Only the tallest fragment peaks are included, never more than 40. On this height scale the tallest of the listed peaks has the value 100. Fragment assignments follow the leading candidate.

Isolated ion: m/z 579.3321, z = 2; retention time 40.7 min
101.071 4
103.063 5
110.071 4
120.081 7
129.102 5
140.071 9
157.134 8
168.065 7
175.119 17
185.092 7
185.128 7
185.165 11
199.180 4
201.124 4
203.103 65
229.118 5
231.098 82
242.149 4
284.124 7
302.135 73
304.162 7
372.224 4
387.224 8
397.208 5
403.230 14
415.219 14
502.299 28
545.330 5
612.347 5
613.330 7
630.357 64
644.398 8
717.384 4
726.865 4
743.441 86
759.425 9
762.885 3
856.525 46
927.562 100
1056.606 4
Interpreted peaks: 101.071 imm Q; 157.134 internal AL-CO; 175.119 y1; 185.128 internal AL; 201.124 internal VQ[+0.9840]-CO; 203.103 a2; 229.118 internal VQ[+0.9840]; 231.098 b2; 242.149 internal LQ; 284.124 b3-H2O; 302.135 b3; 304.162 y2; 372.224 y6++; 387.224 a4; 397.208 b4-H2O; 403.230 y3; 415.219 b4; 502.299 y4; 613.330 y5-NH3; 630.357 y5; 743.441 y6; 856.525 y7; 927.562 y8; 1056.606 y9
Matches: {"TEALLQVVQ[+0.9840]R": "99%"}
Chemical formula: C50H88N14O17
Theoretical neutral mass: 1156.6452 Da
Precursor error: +3.8 ppm
Bond coverage: 9 of 9
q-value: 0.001
Source protein: 2,3-bisphosphoglycerate-dependent phosphoglycerate mutase (gpmA, A0ABY3H0D2)
Position in protein: 153-162
Precursor neutral mass: 1156.650 Da
Order not fixed by the main ion series: none

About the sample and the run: enzyme=trypsin. Which instrument and fragmentation? Orbitrap Exploris 480 and HCD.